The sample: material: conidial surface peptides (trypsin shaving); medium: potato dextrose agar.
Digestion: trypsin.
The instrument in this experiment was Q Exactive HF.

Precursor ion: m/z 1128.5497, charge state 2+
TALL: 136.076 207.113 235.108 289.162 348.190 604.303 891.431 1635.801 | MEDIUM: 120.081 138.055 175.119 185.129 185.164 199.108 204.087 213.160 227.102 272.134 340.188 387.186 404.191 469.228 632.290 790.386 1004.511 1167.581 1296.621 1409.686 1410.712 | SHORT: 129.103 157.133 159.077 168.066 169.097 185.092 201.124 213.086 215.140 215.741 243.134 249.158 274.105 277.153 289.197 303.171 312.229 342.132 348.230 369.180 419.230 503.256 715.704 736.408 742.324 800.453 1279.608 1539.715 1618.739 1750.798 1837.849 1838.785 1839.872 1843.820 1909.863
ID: AYIASDPELEYITWTVDNR
Estimated probability: 99%
PTMs: none; Mass error: +4.5 ppm; Matched intensity: 82%; Cleavages seen: 16 of 18; Residues the ladder does not order: A1-Y2, P7-E8
Matched peaks: 289.162 -> y2, 235.108 -> b2, 207.113 -> a2, 1635.801 -> y13, 348.190 -> b3, 136.076 -> imm Y, 891.431 -> y7, 604.303 -> y5, 227.102 -> internal PE, 1167.581 -> y9, 1004.511 -> y8, 790.386 -> y6, 185.129 -> internal IA, 1296.621 -> y10, 340.188 -> internal PEL, 469.228 -> internal PELE, 272.134 -> y2-17, 1409.686 -> y11, 175.119 -> y1, 387.186 -> internal IASD, 199.108 -> internal PE-28, 404.191 -> y3, 632.290 -> internal PELEY, 157.133 -> internal IA-28, 419.230 -> b4, 1837.849 -> y15, 503.256 -> y4, 201.124 -> internal TV, 249.158 -> internal YI-28, 1750.798 -> y14, 213.086 -> internal DP, 342.132 -> internal DPE, 215.140 -> internal IT, 185.092 -> internal DP-28, 274.105 -> internal ASD, 159.077 -> internal AS, 243.134 -> internal EL, 277.153 -> internal YI, 1279.608 -> y10-17